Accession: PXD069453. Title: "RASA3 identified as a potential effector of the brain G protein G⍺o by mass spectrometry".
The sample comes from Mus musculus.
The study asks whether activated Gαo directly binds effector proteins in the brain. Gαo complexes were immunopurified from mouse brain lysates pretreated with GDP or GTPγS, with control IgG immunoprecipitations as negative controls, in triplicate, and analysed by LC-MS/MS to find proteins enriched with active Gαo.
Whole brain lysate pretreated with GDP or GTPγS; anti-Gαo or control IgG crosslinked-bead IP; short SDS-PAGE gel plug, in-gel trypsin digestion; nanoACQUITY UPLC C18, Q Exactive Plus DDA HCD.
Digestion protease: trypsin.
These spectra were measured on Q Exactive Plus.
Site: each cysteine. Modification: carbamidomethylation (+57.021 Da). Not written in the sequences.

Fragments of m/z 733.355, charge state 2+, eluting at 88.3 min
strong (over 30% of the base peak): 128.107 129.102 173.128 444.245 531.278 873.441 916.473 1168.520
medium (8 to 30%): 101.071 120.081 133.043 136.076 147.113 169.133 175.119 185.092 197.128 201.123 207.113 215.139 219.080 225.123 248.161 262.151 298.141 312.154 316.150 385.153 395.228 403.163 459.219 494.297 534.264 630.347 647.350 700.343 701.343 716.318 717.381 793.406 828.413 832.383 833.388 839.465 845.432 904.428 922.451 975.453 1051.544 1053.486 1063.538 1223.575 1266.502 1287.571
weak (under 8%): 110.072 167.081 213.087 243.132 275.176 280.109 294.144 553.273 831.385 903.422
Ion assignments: y1 +K = 147.11, y4 +PAE = 444.25, y5 +S = 531.28, y6 +V = 630.35, y7 +S = 717.38, y8 +Q = 845.43, y9 +A = 916.47, y10 +F = 1063.54, y11 +C = 1223.58, b2 +[+42.0106]-LS = 243.13, b3 +C = 403.16, y1-H2O = 129.10, y7-NH3 = 700.34, y8-NH3 = 828.41, b2-H2O = 225.12, b3-H2O = 385.15, a1 = 128.11, a2 = 215.14, int PAE = 298.14, imm(Q) = 101.07, imm(F) = 120.08, imm(C(cam)) = 133.04
Match: [+42.0106]-LSCFAQSVSPAEK (high, 85%)
Calculated mass: 1464.6919 Da; Explained intensity: 42%; Bonds covered: 9 of 12; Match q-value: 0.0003; Measured neutral mass: 1464.695 Da; Residues the ladder does not order: L1-S2, P10-E12